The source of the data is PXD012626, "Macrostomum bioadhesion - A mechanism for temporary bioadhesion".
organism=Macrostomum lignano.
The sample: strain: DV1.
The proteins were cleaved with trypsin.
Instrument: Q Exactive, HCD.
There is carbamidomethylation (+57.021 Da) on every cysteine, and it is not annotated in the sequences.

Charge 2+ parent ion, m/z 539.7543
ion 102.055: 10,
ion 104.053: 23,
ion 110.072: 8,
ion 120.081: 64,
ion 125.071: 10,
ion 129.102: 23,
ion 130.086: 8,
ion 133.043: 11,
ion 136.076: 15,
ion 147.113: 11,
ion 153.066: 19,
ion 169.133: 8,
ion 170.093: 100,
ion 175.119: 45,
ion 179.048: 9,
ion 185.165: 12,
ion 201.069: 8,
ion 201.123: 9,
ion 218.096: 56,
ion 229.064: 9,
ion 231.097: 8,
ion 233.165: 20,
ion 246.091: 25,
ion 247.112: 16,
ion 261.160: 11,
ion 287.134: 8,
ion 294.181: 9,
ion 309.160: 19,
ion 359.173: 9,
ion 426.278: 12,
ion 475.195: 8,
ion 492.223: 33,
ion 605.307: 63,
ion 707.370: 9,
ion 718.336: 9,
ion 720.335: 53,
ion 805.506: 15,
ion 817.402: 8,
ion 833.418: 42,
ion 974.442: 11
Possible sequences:
1) NMLDIGMER: 0.99
Modifications: none
Monoisotopic mass: 1077.4947 Da
Precursor mass error: -0.6 ppm
Share of listed intensity explained: 45%
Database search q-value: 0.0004
Observed mass: 1077.494 Da
Order taken from the database: N1-M2, G6-E8
Interpreted peaks:
ion 102.055: 10 "imm E",
ion 104.053: 23 "imm M",
ion 110.072: 8 "?",
ion 120.081: 64 "?",
ion 125.071: 10 "?",
ion 129.102: 23 "?",
ion 130.086: 8 "?",
ion 133.043: 11 "?",
ion 136.076: 15 "?",
ion 147.113: 11 "?",
ion 153.066: 19 "?",
ion 169.133: 8 "?",
ion 170.093: 100 "?",
ion 175.119: 45 "y1",
ion 179.048: 9 "?",
ion 185.165: 12 "?",
ion 201.069: 8 "?",
ion 201.123: 9 "?",
ion 218.096: 56 "a2",
ion 229.064: 9 "b2-NH3",
ion 231.097: 8 "?",
ion 233.165: 20 "?",
ion 246.091: 25 "b2",
ion 247.112: 16 "?",
ion 261.160: 11 "?",
ion 287.134: 8 "y2-NH3",
ion 294.181: 9 "?",
ion 309.160: 19 "?",
ion 359.173: 9 "b3",
ion 426.278: 12 "?",
ion 475.195: 8 "y4-NH3",
ion 492.223: 33 "y4",
ion 605.307: 63 "y5",
ion 707.370: 9 "?",
ion 718.336: 9 "?",
ion 720.335: 53 "y6",
ion 805.506: 15 "?",
ion 817.402: 8 "?",
ion 833.418: 42 "y7",
ion 974.442: 11 "?"